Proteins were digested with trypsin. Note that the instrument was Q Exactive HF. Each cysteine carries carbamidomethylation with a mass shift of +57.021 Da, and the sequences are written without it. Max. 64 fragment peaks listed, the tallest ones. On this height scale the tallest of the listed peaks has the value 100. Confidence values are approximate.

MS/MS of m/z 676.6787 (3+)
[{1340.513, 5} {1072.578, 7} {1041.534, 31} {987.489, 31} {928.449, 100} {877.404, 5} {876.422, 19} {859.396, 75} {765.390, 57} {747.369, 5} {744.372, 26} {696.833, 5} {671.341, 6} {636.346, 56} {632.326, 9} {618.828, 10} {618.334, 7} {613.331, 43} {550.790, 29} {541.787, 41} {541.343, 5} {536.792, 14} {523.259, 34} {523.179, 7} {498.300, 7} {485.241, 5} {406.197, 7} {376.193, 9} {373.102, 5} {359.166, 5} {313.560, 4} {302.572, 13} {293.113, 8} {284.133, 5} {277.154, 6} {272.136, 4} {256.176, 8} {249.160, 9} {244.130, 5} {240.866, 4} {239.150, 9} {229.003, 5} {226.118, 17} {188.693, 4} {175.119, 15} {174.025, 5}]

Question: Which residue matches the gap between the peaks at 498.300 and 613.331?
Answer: Gap 115.031: aspartate (D), residue mass 115.027.

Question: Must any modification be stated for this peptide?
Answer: No, there is none to report.

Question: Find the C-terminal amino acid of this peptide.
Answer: It is arginine (R).

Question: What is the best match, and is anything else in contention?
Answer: {"VRLEDMDKLYELFSNR": "99%"}

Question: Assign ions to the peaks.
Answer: 928.449 -> y7, 859.396 -> b7, 765.390 -> y6, 636.346 -> y5, 613.331 -> b5, 541.787 -> b9-18^2, 523.259 -> y4, 1041.534 -> y8, 987.489 -> b8, 550.790 -> b9^2, 744.372 -> b6, 175.119 -> y1, 376.193 -> y3, 632.326 -> b10^2, 239.150 -> b2-17, 249.160 -> internal-LY-28, 293.113 -> internal-YE, 256.176 -> b2, 406.197 -> internal-LYE, 618.334 -> y5-18, 498.300 -> b4, 277.154 -> internal-LY, 747.369 -> y6-18, 244.130 -> internal-DK, 359.166 -> y3-17, 485.241 -> b8-18^2, 272.136 -> y2-17

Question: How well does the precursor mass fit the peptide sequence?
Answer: Since the calculated m/z is 676.6788, the error works out to -0.2 ppm.